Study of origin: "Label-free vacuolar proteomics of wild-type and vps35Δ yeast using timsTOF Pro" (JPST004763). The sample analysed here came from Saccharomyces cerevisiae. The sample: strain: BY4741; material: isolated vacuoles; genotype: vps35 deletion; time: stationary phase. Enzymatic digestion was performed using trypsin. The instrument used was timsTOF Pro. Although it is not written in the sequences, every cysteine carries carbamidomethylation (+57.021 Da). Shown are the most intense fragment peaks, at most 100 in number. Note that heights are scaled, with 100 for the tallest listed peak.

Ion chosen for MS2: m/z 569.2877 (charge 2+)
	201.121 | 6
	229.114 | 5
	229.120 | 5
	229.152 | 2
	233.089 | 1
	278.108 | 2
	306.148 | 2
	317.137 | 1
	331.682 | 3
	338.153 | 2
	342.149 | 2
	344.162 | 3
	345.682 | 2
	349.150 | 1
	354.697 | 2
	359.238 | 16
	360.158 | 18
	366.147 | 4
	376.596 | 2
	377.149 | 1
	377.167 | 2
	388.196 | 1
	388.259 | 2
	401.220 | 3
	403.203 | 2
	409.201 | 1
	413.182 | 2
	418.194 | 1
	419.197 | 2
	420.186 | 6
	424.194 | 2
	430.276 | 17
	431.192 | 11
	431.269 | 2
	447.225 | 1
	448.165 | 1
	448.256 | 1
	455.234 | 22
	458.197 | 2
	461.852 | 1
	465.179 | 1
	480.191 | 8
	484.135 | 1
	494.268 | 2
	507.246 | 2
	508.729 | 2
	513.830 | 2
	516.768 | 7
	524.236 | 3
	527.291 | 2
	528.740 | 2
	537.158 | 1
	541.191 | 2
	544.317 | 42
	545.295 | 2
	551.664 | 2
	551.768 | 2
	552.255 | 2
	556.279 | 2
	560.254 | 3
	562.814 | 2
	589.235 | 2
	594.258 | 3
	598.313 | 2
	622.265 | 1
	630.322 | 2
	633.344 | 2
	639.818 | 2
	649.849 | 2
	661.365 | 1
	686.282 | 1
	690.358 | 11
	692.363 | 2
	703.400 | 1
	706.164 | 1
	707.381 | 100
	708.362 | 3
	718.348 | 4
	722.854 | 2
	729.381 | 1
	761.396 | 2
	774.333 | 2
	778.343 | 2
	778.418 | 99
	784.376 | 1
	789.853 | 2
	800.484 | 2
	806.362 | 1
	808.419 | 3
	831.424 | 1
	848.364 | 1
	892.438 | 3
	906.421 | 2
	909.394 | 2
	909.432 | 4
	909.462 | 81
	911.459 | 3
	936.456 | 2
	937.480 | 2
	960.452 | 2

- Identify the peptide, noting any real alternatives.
  DIMAYNAALR 99%

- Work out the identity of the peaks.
  a2	201.121
b2	229.120
b3-H2O	342.149
y6-NH3(2+)	345.682
internal AYN	349.150
y3	359.238
b3	360.158
internal MAY	366.147
b4-H2O	413.182
internal AYNA	420.186
y4	430.276
b4	431.192
y8(2+)	455.234
internal MAYN	480.191
y5-NH3	527.291
y5	544.317
b5	594.258
y6-NH3	690.358
y6	707.381
y7-NH3	761.396
y7	778.418
y8-NH3	892.438
y8	909.462

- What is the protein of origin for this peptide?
  Glycerol-3-phosphate O-acyltransferase 1 (SCT1, P32784), residues 404 to 413.

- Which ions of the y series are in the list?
  y3, y4, y5, y6, y7 and y8.

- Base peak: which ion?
  The ion y6 gives the peak at m/z 707.381; it corresponds to the last 6 residues (YNAALR), charge 1+.

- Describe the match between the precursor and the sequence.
  The calculated m/z comes out at 569.2897, for an error of -3.5 ppm.